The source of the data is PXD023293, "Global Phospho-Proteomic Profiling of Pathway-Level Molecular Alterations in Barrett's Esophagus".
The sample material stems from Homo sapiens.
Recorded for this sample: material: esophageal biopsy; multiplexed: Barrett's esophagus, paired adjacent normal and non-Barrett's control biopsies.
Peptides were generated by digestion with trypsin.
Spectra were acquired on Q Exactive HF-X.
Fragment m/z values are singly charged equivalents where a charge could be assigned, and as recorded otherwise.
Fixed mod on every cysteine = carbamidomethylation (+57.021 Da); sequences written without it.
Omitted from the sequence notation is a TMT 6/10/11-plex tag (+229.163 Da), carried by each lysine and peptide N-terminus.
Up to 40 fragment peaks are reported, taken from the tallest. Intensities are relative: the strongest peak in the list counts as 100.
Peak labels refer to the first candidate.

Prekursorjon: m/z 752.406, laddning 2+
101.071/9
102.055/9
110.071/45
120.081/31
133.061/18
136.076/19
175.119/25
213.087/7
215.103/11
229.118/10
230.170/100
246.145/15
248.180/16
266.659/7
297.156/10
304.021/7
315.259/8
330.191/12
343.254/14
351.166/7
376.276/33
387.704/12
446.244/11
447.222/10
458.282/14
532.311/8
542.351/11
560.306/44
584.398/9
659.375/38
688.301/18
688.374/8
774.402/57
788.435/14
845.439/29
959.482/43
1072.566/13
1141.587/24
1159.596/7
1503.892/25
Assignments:
133.061 → y1+
229.118 → y2-NH3+
230.170 → intact tag
246.145 → y2+
447.222 → b2+
532.311 → a3+
560.306 → b3+
659.375 → b4+
774.402 → b5+
845.439 → b6+
959.482 → b7+
1072.566 → b8+
1141.587 → b9-H2O+
1159.596 → b9+
Best candidate: GCIVDANLSVLN [high]
PTMs: only the fixed ones
Theoretical neutral mass: 1502.7966 Da
Explained intensity: 51%
Protein: Small ribosomal subunit protein eS6 (RPS6, P62753)
Residues: 99-110
Neutral mass: 1502.797 Da
Cleavage: one end was not made by the enzyme
Residues whose order the peaks leave open: G1-C2